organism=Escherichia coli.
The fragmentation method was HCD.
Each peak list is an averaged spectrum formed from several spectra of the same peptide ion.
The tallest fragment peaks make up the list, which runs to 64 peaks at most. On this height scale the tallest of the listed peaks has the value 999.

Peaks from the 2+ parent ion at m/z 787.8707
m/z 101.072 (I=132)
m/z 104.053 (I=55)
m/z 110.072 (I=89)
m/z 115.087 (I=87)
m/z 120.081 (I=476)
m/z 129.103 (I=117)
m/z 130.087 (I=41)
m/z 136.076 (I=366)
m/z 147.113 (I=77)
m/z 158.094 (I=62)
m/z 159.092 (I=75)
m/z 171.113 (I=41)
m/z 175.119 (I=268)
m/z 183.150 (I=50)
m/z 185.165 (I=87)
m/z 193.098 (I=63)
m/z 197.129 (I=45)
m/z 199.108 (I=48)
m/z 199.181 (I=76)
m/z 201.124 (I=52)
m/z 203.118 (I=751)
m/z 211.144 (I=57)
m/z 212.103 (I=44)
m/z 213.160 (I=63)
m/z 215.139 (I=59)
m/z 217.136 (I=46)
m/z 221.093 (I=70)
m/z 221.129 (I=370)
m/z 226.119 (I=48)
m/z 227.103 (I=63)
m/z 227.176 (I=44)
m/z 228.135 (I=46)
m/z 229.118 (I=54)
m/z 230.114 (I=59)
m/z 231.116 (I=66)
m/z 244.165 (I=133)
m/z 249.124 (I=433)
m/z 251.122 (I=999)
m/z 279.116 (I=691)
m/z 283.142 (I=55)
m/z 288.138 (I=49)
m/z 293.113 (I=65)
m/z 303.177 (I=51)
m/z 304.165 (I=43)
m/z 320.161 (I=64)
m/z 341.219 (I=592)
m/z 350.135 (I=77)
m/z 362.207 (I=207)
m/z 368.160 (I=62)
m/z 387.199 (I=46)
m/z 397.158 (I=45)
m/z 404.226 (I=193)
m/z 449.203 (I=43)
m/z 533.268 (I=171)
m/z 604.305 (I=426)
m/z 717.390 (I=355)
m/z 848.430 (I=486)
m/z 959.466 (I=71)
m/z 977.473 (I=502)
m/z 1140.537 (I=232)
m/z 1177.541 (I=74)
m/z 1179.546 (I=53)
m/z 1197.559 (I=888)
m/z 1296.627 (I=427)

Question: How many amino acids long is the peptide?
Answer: It has 13 residues.

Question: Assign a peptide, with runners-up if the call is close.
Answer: FMVGYEMLAETQR (0.99)

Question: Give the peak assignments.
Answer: 101.07: immonium Q; 104.05: immonium M; 120.08: immonium F; 136.08: immonium Y; 158.09: y1-NH3; 175.12: y1; 193.10: int(GY-CO); 203.12: int(MV-CO); 212.10: int(TQ-H2O); 221.09: int(GY); 230.11: int(TQ); 231.12: int(MV); 251.12: a2; 279.12: b2; 288.14: int(MVG); 293.11: int(YE); 303.18: y2; 320.16: int(VGY); 350.14: int(GYE); 387.20: y3-NH3; 404.23: y3; 449.20: int(VGYE); 533.27: y4; 604.31: y5; 717.39: y6; 848.43: y7; 959.47: y8-H2O; 977.47: y8; 1140.54: y9; 1179.55: y10-H2O; 1197.56: y10; 1296.63: y11

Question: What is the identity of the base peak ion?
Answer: The peak at m/z 251.122 is assigned to a2, which represents the first 2 residues (FM), charge 1+, minus CO.

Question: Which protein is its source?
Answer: Galactose-1-phosphate uridylyltransferase (galT, P09148), residues 312 to 324.

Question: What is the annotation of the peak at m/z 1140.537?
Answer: The peak at m/z 1140.537 comes from y9, that is, the last 9 residues (YEMLAETQR), charge 1+.